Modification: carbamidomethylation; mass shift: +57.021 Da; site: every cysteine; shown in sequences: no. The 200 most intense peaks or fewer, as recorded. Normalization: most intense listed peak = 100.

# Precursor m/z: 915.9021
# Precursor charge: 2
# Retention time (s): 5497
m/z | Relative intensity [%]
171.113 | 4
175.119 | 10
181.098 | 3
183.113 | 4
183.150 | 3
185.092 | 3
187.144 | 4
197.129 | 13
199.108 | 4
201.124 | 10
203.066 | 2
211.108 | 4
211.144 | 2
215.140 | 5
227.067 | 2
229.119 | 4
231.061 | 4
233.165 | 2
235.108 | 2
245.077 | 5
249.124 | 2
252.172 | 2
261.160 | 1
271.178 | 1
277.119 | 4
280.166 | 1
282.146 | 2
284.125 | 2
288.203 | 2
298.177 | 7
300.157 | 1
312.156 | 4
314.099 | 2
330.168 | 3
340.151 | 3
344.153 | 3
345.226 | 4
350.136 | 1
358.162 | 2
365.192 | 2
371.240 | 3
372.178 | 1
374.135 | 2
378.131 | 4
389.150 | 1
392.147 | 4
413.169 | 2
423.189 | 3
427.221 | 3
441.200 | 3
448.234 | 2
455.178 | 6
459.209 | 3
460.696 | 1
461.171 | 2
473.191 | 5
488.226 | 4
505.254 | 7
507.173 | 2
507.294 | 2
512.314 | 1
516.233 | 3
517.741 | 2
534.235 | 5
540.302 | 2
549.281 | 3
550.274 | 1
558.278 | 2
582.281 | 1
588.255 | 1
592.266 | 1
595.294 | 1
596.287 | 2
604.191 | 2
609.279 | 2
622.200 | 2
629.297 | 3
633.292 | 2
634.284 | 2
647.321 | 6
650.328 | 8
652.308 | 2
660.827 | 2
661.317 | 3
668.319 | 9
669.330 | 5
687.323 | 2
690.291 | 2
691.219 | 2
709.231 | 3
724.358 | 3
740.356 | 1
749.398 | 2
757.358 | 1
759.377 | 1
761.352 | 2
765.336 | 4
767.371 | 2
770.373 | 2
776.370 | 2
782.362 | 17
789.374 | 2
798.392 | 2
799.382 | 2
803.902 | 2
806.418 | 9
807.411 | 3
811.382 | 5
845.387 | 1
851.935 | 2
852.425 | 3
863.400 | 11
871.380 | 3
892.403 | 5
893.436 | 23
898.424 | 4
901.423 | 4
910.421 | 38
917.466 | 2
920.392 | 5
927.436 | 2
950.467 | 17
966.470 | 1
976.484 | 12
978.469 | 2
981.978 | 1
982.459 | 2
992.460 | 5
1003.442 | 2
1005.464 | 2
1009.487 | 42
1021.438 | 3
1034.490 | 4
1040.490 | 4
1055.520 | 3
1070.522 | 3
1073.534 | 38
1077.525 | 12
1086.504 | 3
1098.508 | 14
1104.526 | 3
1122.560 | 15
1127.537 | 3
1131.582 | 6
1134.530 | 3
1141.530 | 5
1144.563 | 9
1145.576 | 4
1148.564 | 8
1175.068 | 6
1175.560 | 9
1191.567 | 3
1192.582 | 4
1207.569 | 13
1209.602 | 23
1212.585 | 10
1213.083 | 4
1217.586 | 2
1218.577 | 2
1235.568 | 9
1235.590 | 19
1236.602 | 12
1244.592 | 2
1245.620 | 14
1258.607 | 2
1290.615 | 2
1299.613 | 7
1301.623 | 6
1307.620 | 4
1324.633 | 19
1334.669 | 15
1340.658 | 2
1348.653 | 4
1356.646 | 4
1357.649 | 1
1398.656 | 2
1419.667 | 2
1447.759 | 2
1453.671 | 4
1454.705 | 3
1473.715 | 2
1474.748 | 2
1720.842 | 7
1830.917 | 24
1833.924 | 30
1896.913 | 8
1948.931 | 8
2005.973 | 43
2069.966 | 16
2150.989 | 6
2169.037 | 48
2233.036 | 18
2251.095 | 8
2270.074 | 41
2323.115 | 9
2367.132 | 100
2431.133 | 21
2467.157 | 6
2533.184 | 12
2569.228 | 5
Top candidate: DDFEDSLVQNYCGLR
Confidence: near certain
Lower-ranked matches: -
PTMs: only the fixed ones
Elemental formula: C77H115N21O29S
Calculated monoisotopic mass: 1829.7890 Da
Intensity explained: 16%
Bond coverage: 13 of 14
Neutral mass: 1829.790 Da
Residues the ladder does not order: none
Peak identities: 175.119 y1+ +R; 288.203 y2+ +L; 345.226 y3+ +G; 505.254 y4+ +C; 668.319 y5+ +Y; 782.362 y6+ +N; 910.421 y7+ +Q; 1009.487 y8+ +V; 1209.602 y10+ +SL; 1324.633 y11+ +D; 1453.671 y12+ +E; 231.061 b2+ +DD; 378.131 b3+ +F; 507.173 b4+ +E; 622.200 b5+ +D; 709.231 b6+ +S; 271.178 y2-NH3+; 488.226 y4-NH3+; 765.336 y6-NH3+; 992.460 y8-NH3+; 1192.582 y10-NH3+; 604.191 b5-H2O+; 691.219 b6-H2O+; 203.066 a2+; 350.136 a3+

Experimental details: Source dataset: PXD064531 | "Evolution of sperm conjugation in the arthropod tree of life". Sample details: organism: Cuerna striata; material: spermatostyles (pooled from several males); extract: SDS-PAGE gel slice, in-gel tryptic digest; fraction: gel slice 2. enzyme=trypsin. Measured on Orbitrap Fusion Lumos.